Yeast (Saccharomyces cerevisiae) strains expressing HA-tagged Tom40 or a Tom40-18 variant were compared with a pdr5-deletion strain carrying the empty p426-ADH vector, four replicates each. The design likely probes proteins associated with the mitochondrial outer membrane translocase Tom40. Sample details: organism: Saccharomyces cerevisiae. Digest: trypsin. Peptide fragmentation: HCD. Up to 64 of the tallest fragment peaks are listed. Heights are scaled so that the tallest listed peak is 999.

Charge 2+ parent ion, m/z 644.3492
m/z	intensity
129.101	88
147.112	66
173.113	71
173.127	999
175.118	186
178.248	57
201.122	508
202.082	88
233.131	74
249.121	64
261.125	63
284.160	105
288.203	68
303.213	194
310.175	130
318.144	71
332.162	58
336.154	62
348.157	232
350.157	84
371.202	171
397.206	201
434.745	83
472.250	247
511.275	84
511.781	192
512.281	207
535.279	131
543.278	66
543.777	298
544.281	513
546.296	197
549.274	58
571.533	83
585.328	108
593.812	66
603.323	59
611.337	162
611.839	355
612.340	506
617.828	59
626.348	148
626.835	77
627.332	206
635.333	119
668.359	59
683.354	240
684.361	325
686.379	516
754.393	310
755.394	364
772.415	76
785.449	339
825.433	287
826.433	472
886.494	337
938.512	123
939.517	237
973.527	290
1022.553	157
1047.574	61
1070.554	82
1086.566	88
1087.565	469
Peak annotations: y1+ at 147.11 | y3+ at 371.20 | y4+ at 472.25 | y5+ at 585.33 | y6+ at 686.38 | y7+ at 785.45 | y8+ at 886.49 | y9+ at 973.53 | y10+ at 1087.57 | y10++ at 544.28 | b2+ at 201.12 | y1-H2O+ at 129.10 | y8-H2O++ at 434.75 | y10-NH3+ at 1070.55 | y10-H2O++ at 535.28 | a2+ at 173.13 | p-H2O++ at 635.33
Top candidate: SLNSTVTITHSK (prob. 99%)
Modified residues: none; Formula: C54H94N16O20; Calculated monoisotopic mass: 1286.6830 Da; Precursor error: +0.6 ppm; Share of listed intensity explained: 41%; Bonds covered: 9 of 11; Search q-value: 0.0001